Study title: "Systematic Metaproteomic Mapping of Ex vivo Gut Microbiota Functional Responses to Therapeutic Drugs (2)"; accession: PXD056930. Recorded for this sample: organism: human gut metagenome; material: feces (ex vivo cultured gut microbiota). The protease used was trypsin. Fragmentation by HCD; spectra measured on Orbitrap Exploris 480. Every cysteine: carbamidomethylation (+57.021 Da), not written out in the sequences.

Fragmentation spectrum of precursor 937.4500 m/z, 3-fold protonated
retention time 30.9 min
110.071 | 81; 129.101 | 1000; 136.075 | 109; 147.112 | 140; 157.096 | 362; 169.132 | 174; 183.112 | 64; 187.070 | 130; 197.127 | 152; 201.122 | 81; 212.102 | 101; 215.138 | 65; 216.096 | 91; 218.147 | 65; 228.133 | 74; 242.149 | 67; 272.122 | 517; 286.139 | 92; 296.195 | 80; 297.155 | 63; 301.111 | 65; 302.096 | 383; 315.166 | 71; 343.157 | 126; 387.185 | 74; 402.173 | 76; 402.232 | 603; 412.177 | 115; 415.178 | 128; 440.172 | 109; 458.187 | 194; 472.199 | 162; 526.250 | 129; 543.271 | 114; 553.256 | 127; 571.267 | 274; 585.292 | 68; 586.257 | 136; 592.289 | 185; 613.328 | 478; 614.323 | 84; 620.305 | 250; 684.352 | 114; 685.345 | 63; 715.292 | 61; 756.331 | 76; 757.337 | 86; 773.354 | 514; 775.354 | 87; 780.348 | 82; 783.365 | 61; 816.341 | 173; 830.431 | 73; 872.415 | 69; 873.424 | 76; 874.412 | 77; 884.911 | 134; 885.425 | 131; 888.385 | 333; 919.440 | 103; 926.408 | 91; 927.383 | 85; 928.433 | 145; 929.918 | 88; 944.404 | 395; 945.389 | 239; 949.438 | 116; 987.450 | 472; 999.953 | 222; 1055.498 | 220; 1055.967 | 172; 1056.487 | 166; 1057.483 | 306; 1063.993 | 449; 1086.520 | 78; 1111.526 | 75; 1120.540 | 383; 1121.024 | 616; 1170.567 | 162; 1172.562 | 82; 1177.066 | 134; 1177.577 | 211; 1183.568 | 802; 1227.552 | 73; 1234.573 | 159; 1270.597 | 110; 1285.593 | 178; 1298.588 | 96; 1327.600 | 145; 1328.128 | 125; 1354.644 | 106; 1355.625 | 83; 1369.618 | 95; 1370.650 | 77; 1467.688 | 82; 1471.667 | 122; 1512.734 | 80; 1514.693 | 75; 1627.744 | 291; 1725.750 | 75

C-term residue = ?
Lysine, symbol K.

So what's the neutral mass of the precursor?
That works out to 2809.328 Da: (m/z − 1.00728) × 3.

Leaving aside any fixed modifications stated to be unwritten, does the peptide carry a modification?
Yes. To be listed: deamidation on N5.

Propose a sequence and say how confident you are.
GVDAN(deam)LIQTEGRGEADPVVDCPNPSAK
Match confidence: 99%

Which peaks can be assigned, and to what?
147.112: y1
218.147: y2
402.232: y4
613.328: y6
773.354: y7
387.185: y7++
888.385: y8
987.450: y9
1086.520: y10
1183.568: y11
592.289: y11++
1298.588: y12
1369.618: y13
884.911: y17++
949.438: y18++
999.953: y19++
1063.993: y20++
1120.540: y21++
1177.066: y22++
1234.573: y23++
1327.600: y25++
157.096: b2
272.122: b3
343.157: b4
458.187: b5
571.267: b6
684.352: b7
1512.734: b15
1627.744: b16
201.122: y2-NH3
756.331: y7-NH3
1111.526: y21-H2O++
440.172: b5-H2O
553.256: b6-H2O
129.101: a2
315.166: a4
543.271: a6
169.132: int(PV-CO)
187.070: int(DA)
197.127: int(PV)
212.102: int(PN)
242.149: int(IQ)
286.139: int(VDA)
296.195: int(PVV)
302.096: int(DAN(deam))
415.178: int(DAN(deam)L)
1177.577: y22++ 13C

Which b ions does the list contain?
b2, b3, b4, b5, b6, b7, b15 and b16.

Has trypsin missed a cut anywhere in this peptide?
Yes, 1: after R12.